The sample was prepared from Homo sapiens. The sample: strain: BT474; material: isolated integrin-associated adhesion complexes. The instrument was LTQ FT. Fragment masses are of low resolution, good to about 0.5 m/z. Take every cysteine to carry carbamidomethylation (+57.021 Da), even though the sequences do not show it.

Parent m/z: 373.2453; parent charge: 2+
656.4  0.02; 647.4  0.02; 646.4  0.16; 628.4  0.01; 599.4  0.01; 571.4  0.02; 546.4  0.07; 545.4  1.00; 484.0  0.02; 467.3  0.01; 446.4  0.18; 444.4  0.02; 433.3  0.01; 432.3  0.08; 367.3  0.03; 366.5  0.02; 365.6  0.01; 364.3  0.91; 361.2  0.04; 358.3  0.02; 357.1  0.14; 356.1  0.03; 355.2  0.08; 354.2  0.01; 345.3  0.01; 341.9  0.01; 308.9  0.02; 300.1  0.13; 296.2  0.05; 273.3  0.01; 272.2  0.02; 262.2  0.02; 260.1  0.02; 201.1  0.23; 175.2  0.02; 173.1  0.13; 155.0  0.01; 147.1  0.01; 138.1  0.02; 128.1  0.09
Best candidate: VTLATLK (90%); or VTVLLGK(+15.99) (5%)
Different peptides fit this precursor.
Mods: none
Calculated monoisotopic mass: 744.4745 Da
Precursor mass error: +2.0 ppm
Bonds covered: 5 of 6
Order taken from the database: L6-K7
Interpreted peaks for the first candidate:
656.4  0.02 ?; 647.4  0.02 y6 isotope; 646.4  0.16 y6; 628.4  0.01 ?; 599.4  0.01 ?; 571.4  0.02 ?; 546.4  0.07 y5 isotope; 545.4  1.00 y5; 484.0  0.02 ?; 467.3  0.01 ?; 446.4  0.18 ?; 444.4  0.02 ?; 433.3  0.01 y4 isotope; 432.3  0.08 y4; 367.3  0.03 b4-H2O; 366.5  0.02 ?; 365.6  0.01 ?; 364.3  0.91 precursor-H2O^2; 361.2  0.04 y3; 358.3  0.02 ?; 357.1  0.14 ?; 356.1  0.03 ?; 355.2  0.08 ?; 354.2  0.01 ?; 345.3  0.01 ?; 341.9  0.01 ?; 308.9  0.02 ?; 300.1  0.13 ?; 296.2  0.05 b3-H2O; 273.3  0.01 ?; 272.2  0.02 ?; 262.2  0.02 ?; 260.1  0.02 y2; 201.1  0.23 b2; 175.2  0.02 ?; 173.1  0.13 a2; 155.0  0.01 ?; 147.1  0.01 ?; 138.1  0.02 ?; 128.1  0.09 ?